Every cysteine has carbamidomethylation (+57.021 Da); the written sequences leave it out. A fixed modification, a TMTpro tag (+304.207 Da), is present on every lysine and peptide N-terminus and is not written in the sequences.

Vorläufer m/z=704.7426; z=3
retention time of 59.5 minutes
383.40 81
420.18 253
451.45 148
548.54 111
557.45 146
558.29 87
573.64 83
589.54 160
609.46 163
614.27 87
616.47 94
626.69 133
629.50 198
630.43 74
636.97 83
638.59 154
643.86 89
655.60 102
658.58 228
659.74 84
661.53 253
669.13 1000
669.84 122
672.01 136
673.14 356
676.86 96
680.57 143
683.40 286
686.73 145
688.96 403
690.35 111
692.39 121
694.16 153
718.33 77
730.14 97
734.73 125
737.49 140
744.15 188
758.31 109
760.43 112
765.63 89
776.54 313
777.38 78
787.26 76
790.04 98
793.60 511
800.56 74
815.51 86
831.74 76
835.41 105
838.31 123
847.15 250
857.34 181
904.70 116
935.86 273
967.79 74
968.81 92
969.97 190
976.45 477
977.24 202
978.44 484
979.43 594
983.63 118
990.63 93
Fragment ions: 669.13 -> y12^2; 776.54 -> b4; 935.86 -> y8; 661.53 -> b3; 420.18 -> b1 or y7^2; 847.15 -> y15^2; 969.97 -> b15^2; 744.15 -> b11^2; 857.34 -> b13^2; 589.54 -> b8^2; 626.69 -> y5; 548.54 -> b2; 777.38 -> b4+i; 800.56 -> b12^2
Putative peptide: DQLDSTGRPLVILPQR (99%)
Monoisotopic mass: 2111.2023 Da; Precursor error: +1.7 ppm; Measured neutral mass: 2111.206 Da

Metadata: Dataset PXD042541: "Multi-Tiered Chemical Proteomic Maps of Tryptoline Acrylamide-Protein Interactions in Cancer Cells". Species sampled: Homo sapiens. The sample: strain: Ramos; material: cells. The digestion used trypsin. Peptides were fragmented with CID. Fragment tolerance: 0.5 m/z.